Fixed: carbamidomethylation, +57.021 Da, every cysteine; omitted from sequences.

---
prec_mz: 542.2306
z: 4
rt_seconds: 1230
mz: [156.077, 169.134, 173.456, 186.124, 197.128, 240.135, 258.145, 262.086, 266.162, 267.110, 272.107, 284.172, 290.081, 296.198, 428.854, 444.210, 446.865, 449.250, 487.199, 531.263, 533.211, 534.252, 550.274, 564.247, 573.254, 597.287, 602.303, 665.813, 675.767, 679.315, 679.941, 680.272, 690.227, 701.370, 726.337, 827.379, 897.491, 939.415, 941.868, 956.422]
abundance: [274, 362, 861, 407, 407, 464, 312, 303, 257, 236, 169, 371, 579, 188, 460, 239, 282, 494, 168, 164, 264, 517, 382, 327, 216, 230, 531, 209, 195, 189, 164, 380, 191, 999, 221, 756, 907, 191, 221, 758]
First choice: KCECEEGKEEAHEHEHK, probability 0.99
Elemental formula: C86H132N28O34S2; Monoisotopic mass: 2164.8902 Da; Error: +1.4 ppm; Share of listed intensity explained: 24%; Backbone bonds with an ion: 8 of 16; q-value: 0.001; From protein: Protein GrpE (grpE, D5RES1); Residues: 24-40; Neutral mass: 2164.893 Da; Residues the ladder does not order: C2-E6, G7-K8, H14-E15, H16-K17
Fragment annotation: 266.162: y_2-H2O, 272.107: b_2-NH3, 284.172: y_2, 444.210: y_7++, 550.274: y_4, 564.247: y_9-H2O++, 573.254: y_9++, 665.813: y_11++, 675.767: b_11++, 679.315: y_5, 679.941: y_16+++, 680.272: y_16+++ iso1, 690.227: b_5-NH3, 941.868: b_15++

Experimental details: Taxonomy: Fusobacterium nucleatum subsp. nucleatum ATCC 23726. Experimental condition: strain: ATCC 23726; material: cells; genome: NZ_CP028109.1. Digestion protease: trypsin. MS2 spectra: HCD, acquired on Orbitrap Fusion.